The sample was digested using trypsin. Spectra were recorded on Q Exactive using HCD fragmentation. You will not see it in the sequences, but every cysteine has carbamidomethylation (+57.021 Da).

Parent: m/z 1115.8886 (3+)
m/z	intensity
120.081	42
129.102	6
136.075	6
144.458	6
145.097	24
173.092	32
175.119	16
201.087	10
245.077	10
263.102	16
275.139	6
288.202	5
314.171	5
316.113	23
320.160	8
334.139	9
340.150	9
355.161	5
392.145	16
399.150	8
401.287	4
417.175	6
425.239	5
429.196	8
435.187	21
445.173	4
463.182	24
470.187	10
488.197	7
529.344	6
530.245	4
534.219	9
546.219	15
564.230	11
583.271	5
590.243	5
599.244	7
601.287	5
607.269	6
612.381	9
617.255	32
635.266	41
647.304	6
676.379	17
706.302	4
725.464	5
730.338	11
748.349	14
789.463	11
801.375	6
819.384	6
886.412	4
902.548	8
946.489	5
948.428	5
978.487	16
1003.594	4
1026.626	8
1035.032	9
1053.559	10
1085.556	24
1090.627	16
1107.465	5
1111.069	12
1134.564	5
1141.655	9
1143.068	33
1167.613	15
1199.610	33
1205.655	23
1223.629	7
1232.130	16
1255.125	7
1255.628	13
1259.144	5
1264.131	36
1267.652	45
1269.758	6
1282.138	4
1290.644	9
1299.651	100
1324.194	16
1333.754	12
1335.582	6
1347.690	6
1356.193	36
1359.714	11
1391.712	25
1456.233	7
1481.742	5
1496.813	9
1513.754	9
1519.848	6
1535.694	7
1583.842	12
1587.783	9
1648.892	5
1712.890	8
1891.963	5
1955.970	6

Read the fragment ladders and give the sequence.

From precursor m/z 1115.8886 and charge 3+, the neutral mass comes to 3344.644 Da.

y ions: C-terminus first, starting mass water plus a proton (19.018):
y1 175.119: +156.101 = R
y2 288.202: +113.083 = L/I
y3 401.287: +113.085 = L/I
y4 529.344: +128.057 = Q
y5 676.379: +147.035 = M(+15.99)
y6 789.463: +113.084 = L/I
y7 902.548: +113.085 = L/I
y8 1003.594: +101.046 = T
y9 1090.627: +87.033 = S
y10 1205.655: +115.028 = D
y11 1333.754: +128.099 = K
y12 1496.813: +163.059 = Y
y13 1583.842: +87.029 = S
y14 1712.890: +129.048 = E
y16 1955.970: +243.080 = tentatively D + Q, or E + N, order unknown
Between the last y ion and the whole peptide (MH+): 1389.68 = a gap that this step does not resolve

b-ion series, N-terminus onward, starting at 1.007 (a proton):
b2 173.092: +172.085 = tentatively A + T, order unknown
b3 320.160: +147.068 = F
b4 435.187: +115.027 = D
b5 564.230: +129.043 = E
b6 635.266: +71.036 = A
b7 748.349: +113.083 = L/I
b8 819.384: +71.035 = A
b9 948.428: +129.044 = E

Between the cleavages of b 948.428 and y 1955.970, by the precursor mass: 442.26 = a gap that this step does not resolve

So far the sequence reads [gap 172.085]FDEALAE[gap 442.26][gap 243.080]ESYKDSTLLM[Oxidation]QLLR, with masses in place of the unread parts. Any L could be I.

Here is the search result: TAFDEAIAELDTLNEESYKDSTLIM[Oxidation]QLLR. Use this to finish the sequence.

TA accounts for the 172.085 gap (calc. 172.085).
LDTL accounts for the 442.26 gap (calc. 442.243).
NE accounts for the 243.080 gap (calc. 243.086).
Total: 3344.633 Da calculated, 3344.644 Da from the precursor.

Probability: 99%
Fragment annotation: 1299.651 y22(2+), 1267.652 y22-CH4SO(2+), 120.081 imm F, 635.266 b6, 1264.131 y21(2+), 1356.193 y23(2+), 1199.610 y20(2+), 1143.068 y19(2+), 173.092 b2, 617.255 b6-H2O, 1391.712 y24(2+), 145.097 a2, 1085.556 y18(2+), 463.182 internal AFDE, 316.113 internal DEA, 1205.655 y10, 435.187 b4, 676.379 y5, 263.102 internal FD, 392.145 internal FDE, 1090.627 y9, 1324.194 y23-CH4SO(2+), 978.487 y16(2+), 175.119 y1, 1232.130 y21-CH4SO(2+), 546.219 b5-H2O, 1167.613 y20-CH4SO(2+), 748.349 b7, 1255.628 y21-NH3(2+), 1583.842 y13, 1333.754 y11, 1111.069 y19-CH4SO(2+), 1359.714 y24-CH4SO(2+), 564.230 b5, 730.338 b7-H2O, 789.463 y6, 245.077 internal DE, 1053.559 y18-CH4SO(2+), 201.087 internal EA, 1035.032 y17(2+), 1290.644 y22-H2O(2+), 334.139 internal AFD, 1141.655 y10-CH4SO, 612.381 y5-CH4SO, 1496.813 y12, 1513.754 y26(2+), 1026.626 y9-CH4SO, 1712.890 y14, 902.548 y7, 429.196 internal DEAI, 320.160 b3, 1255.125 y21-H2O(2+), 1456.233 y25(2+), 417.175 b4-H2O, 1955.970 y16, 136.075 imm Y, 1269.758 y11-CH4SO, 801.375 b8-H2O, 819.384 b8, 1347.690 y23-NH3(2+), 529.344 y4, 607.269 a6, 1519.848 y13-CH4SO, 948.428 b9, 946.489 y16-CH4SO(2+), 288.202 y2, 314.171 internal EAI, 1481.742 y26-CH4SO(2+), 1648.892 y14-CH4SO, 1891.963 y16-CH4SO, 725.464 y6-CH4SO, 1134.564 y19-NH3(2+), 401.287 y3, 1003.594 y8